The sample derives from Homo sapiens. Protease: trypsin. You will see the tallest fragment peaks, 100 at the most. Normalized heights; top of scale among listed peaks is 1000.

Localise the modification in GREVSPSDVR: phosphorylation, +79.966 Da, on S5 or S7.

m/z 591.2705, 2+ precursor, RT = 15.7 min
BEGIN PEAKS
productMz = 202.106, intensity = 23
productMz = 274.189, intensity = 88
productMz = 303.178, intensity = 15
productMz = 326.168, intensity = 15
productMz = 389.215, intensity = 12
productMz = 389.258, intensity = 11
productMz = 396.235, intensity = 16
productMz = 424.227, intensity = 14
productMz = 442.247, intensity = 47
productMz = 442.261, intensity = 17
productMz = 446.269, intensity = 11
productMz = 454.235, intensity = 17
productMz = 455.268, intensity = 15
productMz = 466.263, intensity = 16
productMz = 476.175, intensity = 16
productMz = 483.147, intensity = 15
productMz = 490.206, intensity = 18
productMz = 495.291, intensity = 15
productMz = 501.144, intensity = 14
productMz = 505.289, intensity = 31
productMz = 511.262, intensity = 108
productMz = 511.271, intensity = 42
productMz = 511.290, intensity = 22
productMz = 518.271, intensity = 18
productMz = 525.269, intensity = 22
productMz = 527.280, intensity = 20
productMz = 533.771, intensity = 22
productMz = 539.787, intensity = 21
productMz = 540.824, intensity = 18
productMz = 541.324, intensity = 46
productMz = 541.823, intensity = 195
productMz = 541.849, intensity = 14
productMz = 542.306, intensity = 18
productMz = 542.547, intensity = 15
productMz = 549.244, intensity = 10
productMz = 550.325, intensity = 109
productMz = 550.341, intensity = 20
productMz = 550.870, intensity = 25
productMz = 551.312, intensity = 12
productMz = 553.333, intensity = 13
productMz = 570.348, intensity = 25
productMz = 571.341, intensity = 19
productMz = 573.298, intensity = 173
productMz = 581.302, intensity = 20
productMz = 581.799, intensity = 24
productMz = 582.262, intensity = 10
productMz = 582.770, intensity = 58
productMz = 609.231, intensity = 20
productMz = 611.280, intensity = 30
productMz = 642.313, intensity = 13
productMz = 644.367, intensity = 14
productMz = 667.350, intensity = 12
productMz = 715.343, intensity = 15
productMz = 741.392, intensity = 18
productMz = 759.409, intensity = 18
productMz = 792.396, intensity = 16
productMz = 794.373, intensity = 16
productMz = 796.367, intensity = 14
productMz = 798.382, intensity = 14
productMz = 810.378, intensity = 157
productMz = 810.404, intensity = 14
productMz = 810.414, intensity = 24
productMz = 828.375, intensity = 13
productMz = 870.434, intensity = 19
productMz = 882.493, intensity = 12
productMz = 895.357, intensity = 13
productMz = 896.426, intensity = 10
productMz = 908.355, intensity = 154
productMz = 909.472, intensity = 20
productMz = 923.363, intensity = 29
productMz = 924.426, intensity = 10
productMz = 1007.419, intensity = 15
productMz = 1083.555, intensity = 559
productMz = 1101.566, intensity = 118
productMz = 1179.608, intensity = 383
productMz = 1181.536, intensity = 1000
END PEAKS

The evidence from y5 at 573.298 and b5 at 609.231 fits S5 and not S7. The modified site is S5, giving GREVS[Phospho]PSDVR.

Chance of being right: 99%
Fragment annotation:
y2: 274.189
y3: 389.215
y5: 573.298
b4: 442.247
b5: 609.231
b8: 908.355
b9: 1007.419
y6-H3PO4: 642.313
y7-H3PO4: 741.392
y8-H3PO4: 870.434
b4-H2O: 424.227
b5-H3PO4: 511.262
b8-H3PO4: 810.378
parent-H2O^2: 582.262
parent: 1181.536